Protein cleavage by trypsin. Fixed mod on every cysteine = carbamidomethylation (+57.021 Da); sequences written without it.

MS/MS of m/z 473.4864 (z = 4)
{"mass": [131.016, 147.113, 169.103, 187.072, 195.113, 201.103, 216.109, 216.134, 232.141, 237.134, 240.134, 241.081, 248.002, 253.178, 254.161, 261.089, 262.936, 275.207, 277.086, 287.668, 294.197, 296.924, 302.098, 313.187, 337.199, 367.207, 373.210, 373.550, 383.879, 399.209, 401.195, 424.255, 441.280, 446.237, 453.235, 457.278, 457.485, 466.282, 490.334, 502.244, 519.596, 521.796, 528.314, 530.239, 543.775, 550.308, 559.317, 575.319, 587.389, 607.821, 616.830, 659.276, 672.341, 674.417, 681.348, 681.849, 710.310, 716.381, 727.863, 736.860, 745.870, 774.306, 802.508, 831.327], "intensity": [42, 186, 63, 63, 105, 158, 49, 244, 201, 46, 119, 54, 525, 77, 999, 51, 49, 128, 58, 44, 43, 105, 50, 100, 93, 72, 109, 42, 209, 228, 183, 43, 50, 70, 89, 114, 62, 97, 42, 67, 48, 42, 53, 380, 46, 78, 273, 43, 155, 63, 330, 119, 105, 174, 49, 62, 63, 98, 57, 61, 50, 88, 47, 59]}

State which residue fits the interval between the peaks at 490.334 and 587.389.
Here the gap is 97.055, a match for proline (P) with its residue mass of 97.053.

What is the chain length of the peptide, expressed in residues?
Length: 16 residues.

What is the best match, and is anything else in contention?
RPM(ox)EEDGEEKSPSKKK
Confidence: 0.99
Runners-up: none found

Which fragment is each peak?
- y1, 147.113
- y2, 275.207
- y4, 490.334
- y5, 587.389
- y5^2, 294.197
- y6, 674.417
- y7, 802.508
- y8^2, 466.282
- y10^2, 559.317
- y10^3, 373.210
- y11^2, 616.830
- y12^2, 681.348
- y13^2, 745.870
- b2, 254.161
- b3, 401.195
- b3^2, 201.103
- b4, 530.239
- b5, 659.276
- b6, 774.306
- b7, 831.327
- y8-H2O^2, 457.278
- y9-H2O^2, 521.796
- y10-H2O^2, 550.308
- y11-H2O^2, 607.821
- y12-H2O^2, 672.341
- y13-H2O^2, 736.860
- b2-NH3, 237.134
- b3-CH4SO, 337.199
- b6-CH4SO, 710.310
- a4, 502.244
- prec-CH4SO^4, 457.485
- internal-GE, 187.072
- internal-KS, 216.134
- internal-M(ox)E, 277.086
- internal-EDG, 302.098
- internal-KSP, 313.187
- internal-PSKK, 441.280
- y12^2+i, 681.849

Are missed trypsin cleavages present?
3: after K10, K14 and K15.

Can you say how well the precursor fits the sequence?
Calc. m/z 473.4861, error +0.6 ppm.

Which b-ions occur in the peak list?
b2, b3, b4, b5, b6 and b7.